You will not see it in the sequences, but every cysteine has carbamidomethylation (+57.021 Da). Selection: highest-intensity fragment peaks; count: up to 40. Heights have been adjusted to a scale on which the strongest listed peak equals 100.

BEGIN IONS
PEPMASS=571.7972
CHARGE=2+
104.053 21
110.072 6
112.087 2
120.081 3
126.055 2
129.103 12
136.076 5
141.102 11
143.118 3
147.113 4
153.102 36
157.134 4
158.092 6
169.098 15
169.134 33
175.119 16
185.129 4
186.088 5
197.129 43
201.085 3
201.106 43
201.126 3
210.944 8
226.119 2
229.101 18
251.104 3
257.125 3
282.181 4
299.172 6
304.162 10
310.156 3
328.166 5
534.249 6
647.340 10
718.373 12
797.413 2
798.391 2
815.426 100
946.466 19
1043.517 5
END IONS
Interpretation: VPMPALTEER - 99%
Modifications: none; Formula: C49H83N13O16S; Precursor error: -0.3 ppm; Share of listed intensity explained: 79%; Cleavages seen: 8 of 9; Organism: Cupriavidus necator; Residues the ladder does not order: T7-E8
Peak identities: [(104.053, "immonium M"), (112.087, "immonium R-NH3"), (141.102, "int(PA-CO)"), (157.134, "int(AL-CO)"), (158.092, "y1-NH3"), (169.098, "int(PA)"), (169.134, "a2"), (175.119, "y1"), (185.129, "int(AL)"), (197.129, "b2"), (201.106, "int(PM-CO)"), (229.101, "int(PM)"), (282.181, "int(PAL)"), (304.162, "y2"), (310.156, "b3-H2O"), (328.166, "b3"), (534.249, "y4"), (647.340, "y5"), (718.373, "y6"), (797.413, "y7-H2O"), (815.426, "y7"), (946.466, "y8"), (1043.517, "y9")]

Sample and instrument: Derived from Cupriavidus necator H16. Recorded for this sample: strain: Re2058/pCB113 (derived from H16); material: promoter pull-down eluate from crude protein extract; medium: mineral salts medium with canola oil and urea; treatment: promoter DNA pull-down. The proteins were cleaved with trypsin. The instrument in this experiment was Q Exactive HF. Fragments with a clear isotope pattern were recalculated as singly charged ions.